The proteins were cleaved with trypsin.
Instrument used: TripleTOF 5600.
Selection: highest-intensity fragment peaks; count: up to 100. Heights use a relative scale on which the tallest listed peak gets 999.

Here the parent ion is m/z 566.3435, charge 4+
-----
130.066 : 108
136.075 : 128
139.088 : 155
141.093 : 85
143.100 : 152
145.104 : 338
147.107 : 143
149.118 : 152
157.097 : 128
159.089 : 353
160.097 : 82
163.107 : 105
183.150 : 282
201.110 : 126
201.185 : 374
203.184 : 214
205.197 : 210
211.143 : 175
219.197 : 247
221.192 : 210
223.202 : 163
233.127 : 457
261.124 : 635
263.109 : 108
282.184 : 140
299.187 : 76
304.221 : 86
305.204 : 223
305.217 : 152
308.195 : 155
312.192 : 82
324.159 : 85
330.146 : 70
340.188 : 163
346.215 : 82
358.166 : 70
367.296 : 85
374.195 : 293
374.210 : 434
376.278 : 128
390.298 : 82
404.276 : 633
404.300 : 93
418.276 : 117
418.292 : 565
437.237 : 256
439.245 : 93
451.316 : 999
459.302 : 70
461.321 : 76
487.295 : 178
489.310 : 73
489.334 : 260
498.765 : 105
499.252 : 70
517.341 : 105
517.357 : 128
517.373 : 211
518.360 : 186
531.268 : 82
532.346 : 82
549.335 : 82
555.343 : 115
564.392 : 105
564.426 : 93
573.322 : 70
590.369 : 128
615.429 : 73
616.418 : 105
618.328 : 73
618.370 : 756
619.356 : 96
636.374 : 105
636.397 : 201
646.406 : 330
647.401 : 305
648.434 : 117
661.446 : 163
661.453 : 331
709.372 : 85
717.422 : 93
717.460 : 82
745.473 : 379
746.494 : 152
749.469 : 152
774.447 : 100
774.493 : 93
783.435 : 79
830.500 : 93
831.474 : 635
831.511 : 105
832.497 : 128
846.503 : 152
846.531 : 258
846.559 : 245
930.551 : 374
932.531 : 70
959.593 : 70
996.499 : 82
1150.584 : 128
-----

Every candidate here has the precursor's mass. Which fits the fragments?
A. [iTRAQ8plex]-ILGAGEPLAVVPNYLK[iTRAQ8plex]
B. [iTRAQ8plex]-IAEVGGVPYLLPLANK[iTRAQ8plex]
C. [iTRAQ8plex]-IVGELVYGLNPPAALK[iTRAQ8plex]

Answer: B

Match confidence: secure
Marked peaks: 136.075: imm Y; 390.298: a1; 418.292: b1; 451.316: y1; 489.334: b2; 590.369: a3; 618.370: b3; 636.397: y3; 749.469: y4; 774.447: b5; 831.474: b6; 846.531: y5; 930.551: b7